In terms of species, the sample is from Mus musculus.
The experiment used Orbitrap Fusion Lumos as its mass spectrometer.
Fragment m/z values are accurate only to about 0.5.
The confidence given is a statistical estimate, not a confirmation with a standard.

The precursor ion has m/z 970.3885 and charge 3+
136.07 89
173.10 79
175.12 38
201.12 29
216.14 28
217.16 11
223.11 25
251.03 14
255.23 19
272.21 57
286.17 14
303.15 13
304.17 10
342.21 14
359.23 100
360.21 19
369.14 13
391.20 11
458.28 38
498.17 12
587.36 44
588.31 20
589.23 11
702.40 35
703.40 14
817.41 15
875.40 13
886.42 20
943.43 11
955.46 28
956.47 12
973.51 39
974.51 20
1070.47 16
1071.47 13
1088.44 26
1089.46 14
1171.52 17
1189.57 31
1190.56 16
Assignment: no peptide assigned